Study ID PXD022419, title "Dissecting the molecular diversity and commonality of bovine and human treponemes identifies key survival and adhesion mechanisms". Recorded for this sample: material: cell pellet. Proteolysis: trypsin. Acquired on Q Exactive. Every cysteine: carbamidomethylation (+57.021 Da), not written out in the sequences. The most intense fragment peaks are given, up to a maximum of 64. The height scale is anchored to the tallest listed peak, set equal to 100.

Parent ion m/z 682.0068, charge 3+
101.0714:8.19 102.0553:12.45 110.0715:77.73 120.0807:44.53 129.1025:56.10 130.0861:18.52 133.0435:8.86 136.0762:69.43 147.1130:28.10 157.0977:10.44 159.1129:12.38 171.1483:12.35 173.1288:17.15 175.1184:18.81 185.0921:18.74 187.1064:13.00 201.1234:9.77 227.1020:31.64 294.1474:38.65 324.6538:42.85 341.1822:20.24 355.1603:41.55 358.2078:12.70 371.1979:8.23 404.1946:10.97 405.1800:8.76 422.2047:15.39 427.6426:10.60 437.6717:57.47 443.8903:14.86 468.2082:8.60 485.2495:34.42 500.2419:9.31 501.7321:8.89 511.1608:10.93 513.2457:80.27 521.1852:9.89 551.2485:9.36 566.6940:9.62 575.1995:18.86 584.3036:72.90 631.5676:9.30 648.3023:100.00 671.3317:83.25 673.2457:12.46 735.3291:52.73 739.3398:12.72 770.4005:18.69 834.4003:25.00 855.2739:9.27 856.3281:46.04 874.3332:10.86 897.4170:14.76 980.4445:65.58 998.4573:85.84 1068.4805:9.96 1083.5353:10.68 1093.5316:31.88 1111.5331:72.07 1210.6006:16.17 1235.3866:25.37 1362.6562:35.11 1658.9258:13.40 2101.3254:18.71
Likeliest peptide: IDFHPETGTLVVSPEQM[+15.9949]K
Confidence in the match: 99%
Formula: C90H142N22O30S
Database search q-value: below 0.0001
Measured neutral mass: 2042.999 Da
Stretches of unproven order: I1-H4, P5-E6, T7-G8
What each peak is:
648.30,y5
998.46,b9
671.33,y6-CH4SO
513.25,b4
110.07,Imm-H
584.30,y5-CH4SO
1111.53,b10
980.44,b9-H2O
129.10,y1-H2O
735.33,y6
120.08,Imm-F
324.65,y5^2
355.16,PEQ internal
294.15,y2
485.25,a4
1093.53,b10-H2O
227.10,PE internal
147.11,y1
834.40,y7
185.09,SP internal
770.40,y7-CH4SO
130.09,y1-NH3
1210.60,b11
422.20,y3
897.42,b8
187.11,VS internal
739.34,b6
358.21,y3-CH4SO
102.06,Imm-E
159.11,VS-CO internal
404.19,y3-H2O
157.10,SP-CO internal
201.12,a2
551.25,y4
405.18,y3-NH3
101.07,Imm-Q